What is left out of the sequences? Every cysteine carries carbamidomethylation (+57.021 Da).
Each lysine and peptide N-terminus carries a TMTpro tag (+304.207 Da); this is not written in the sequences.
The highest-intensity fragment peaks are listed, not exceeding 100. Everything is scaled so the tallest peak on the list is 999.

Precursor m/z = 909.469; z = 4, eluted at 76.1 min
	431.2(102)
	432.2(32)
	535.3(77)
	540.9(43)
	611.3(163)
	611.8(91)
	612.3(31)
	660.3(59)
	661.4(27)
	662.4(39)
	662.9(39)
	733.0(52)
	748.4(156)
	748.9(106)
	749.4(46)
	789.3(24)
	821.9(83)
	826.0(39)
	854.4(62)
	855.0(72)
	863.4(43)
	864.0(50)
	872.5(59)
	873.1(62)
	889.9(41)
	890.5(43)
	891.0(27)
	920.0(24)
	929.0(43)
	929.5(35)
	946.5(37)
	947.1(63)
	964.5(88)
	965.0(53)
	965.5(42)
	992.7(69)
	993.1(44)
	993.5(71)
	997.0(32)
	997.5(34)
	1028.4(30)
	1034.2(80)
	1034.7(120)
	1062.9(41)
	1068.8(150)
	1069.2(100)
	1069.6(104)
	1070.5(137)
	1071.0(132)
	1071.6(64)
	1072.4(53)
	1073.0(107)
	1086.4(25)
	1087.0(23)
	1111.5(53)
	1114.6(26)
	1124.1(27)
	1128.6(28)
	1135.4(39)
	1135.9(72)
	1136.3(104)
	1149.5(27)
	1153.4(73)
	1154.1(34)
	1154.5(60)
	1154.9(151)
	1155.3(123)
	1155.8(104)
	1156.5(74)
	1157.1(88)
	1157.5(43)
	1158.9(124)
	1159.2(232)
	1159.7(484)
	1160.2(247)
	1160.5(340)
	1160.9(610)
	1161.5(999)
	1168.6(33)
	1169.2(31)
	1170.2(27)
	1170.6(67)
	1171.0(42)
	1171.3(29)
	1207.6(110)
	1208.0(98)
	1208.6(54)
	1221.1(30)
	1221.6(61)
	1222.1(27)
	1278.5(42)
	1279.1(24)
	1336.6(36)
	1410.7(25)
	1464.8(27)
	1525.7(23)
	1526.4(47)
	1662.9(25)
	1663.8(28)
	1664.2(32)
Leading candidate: DDKLNEGDFTIAGWGADKEGGDQQR
Probability correct: 99%
PTMs: only the fixed ones; Calculated mass: 3633.8481 Da; Explained intensity: 21%; Cleavages seen: 16 of 24; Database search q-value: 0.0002; Protein match: Trypsin-like protease (KY5_1984c, A0A291Q5W9); Residues: 156-180; Taxon: Streptomyces formicae; Stretches of unproven order: K3-N5, E6-D8, G20-D22, Q23-R25
Matched peaks: 611.3 y8^2, 748.4 b8^2, 1070.5 y17^2, 1207.6 b17^2, 1073.0 y24^3, 431.2 y3, 1069.2 b22^3, 964.5 b12^2, 821.9 b9^2, 1034.2 y23^3, 535.3 b2, 854.4 y13^2, 1221.6 y8, 660.3 y6, 993.1 b13^2, 889.9 y14^2, 826.0 y12^2, 946.5 y15^2, 1336.6 y9, 997.0 y16^2, 432.2 y3+i, 1221.1 y20^2, 1464.8 y11, 661.4 y6+i, 1114.6 b15^2, 789.3 y7

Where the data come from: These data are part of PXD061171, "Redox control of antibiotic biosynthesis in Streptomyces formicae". This one is from Streptomyces formicae. Recorded for this sample: material: whole-cell biomass; medium: SFM agar; time: 5 days growth. Peptides were generated by digestion with trypsin. Instrument and fragmentation method: Orbitrap Eclipse, CID. The fragment scans are low resolution (about ±0.5 m/z).